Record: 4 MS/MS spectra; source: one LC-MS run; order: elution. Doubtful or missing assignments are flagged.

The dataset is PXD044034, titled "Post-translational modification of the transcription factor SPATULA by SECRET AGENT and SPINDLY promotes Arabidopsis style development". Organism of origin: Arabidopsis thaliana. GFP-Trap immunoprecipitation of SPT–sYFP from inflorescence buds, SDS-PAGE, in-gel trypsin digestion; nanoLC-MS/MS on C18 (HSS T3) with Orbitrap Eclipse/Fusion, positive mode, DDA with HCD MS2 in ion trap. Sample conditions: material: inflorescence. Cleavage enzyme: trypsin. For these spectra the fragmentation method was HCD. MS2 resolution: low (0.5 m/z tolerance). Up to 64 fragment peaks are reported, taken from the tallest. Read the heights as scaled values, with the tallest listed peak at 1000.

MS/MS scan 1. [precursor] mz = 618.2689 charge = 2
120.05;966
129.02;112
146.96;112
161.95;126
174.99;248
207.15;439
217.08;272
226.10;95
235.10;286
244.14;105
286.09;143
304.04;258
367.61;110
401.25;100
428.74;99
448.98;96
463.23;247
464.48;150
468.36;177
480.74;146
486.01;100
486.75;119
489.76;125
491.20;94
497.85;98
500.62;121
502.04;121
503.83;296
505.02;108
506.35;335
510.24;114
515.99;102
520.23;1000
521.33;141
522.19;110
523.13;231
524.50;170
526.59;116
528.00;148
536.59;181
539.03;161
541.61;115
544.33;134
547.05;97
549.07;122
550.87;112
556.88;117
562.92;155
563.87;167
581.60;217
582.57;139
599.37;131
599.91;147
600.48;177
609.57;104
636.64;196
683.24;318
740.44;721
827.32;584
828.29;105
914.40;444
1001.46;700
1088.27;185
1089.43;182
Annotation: y1 at 174.99 | a2 at 207.15 | b2-H2O at 217.08 | b2 at 235.10 | y2-H2O at 244.14 | b3-H2O at 304.04 | y5 at 463.23 | y6 at 520.23 | y6 isotope at 521.33 | y7 at 683.24 | y8 at 740.44 | y9 at 827.32 | y9 isotope at 828.29 | y10 at 914.40 | y11 at 1001.46
Peptide: FSSSSGYGGGSSR (0.99)

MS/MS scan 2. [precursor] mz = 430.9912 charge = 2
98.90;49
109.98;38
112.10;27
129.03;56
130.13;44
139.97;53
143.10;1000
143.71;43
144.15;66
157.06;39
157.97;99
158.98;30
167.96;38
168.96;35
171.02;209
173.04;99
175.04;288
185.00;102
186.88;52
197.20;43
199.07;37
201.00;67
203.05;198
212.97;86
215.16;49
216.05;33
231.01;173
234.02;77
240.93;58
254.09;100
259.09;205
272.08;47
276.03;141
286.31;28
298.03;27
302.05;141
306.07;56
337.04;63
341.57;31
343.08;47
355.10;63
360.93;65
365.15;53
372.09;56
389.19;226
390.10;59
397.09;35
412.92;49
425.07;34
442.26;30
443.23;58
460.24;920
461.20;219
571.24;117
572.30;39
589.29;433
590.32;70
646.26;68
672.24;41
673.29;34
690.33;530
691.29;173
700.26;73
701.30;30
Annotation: no assignments
Peptide: unassigned

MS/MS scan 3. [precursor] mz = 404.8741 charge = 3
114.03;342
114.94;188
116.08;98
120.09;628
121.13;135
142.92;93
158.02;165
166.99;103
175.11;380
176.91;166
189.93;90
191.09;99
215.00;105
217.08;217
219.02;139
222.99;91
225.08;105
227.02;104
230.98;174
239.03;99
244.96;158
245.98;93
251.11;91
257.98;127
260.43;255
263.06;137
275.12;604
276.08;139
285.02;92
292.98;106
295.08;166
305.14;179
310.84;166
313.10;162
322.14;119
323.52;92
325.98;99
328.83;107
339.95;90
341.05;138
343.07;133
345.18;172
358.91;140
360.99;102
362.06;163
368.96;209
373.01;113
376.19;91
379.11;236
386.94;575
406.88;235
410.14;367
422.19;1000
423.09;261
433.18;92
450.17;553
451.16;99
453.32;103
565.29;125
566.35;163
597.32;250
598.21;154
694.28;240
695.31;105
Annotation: no assignments
Peptide: no confident match

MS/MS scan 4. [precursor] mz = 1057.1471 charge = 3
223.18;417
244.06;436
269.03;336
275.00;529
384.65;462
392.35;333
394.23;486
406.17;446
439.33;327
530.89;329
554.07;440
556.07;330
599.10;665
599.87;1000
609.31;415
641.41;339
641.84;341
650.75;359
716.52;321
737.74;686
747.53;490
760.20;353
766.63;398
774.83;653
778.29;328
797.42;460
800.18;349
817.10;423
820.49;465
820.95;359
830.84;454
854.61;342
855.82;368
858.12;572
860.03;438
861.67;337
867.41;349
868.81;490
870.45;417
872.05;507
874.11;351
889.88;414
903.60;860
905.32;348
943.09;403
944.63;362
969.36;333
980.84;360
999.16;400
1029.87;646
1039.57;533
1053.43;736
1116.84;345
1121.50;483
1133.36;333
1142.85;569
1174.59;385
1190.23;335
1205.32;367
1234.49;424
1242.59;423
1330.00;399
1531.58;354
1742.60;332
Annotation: no assignments
Peptide: unassigned